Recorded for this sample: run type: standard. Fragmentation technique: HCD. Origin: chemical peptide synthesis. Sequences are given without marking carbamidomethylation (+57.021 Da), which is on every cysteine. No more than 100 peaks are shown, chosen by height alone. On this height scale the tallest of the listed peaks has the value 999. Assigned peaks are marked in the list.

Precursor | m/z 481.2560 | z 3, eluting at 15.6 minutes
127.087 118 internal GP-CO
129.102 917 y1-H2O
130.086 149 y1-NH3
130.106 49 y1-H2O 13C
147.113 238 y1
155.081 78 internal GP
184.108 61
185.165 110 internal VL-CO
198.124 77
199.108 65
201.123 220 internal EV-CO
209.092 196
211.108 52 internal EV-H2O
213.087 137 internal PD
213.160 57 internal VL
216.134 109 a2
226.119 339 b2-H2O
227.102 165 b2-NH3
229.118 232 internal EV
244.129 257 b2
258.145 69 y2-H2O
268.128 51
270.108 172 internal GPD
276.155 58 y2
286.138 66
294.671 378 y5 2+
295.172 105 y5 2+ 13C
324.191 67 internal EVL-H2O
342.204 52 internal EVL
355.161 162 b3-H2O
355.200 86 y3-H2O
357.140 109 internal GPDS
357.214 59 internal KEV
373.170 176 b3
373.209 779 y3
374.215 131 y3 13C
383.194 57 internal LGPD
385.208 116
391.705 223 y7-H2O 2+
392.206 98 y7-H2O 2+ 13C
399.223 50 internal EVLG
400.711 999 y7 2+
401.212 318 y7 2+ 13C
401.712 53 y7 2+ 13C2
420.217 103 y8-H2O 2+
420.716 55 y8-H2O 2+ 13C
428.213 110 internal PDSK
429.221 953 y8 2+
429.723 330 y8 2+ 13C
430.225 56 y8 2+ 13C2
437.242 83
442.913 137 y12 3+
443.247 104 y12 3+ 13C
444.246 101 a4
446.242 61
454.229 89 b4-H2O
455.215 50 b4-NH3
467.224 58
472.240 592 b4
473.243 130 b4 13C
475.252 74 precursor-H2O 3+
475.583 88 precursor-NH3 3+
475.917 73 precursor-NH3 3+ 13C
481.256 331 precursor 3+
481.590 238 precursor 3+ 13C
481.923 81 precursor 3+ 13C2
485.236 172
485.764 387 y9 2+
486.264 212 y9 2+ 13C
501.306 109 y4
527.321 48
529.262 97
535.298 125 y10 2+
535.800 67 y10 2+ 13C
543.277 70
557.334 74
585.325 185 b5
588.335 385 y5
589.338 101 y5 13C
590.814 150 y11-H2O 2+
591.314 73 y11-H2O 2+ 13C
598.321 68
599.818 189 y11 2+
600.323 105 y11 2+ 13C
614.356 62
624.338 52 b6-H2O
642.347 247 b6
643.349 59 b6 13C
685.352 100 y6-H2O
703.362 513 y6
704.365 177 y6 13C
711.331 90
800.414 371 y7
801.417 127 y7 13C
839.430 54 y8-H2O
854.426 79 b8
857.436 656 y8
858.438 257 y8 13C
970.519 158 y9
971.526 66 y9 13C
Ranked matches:
1. DKEVLGPDSKPEK: 99%
Chemical formula: C62H104N16O23
Share of listed intensity explained: 91%
Cleavages seen: 12 of 12
Precursor neutral mass: 1440.746 Da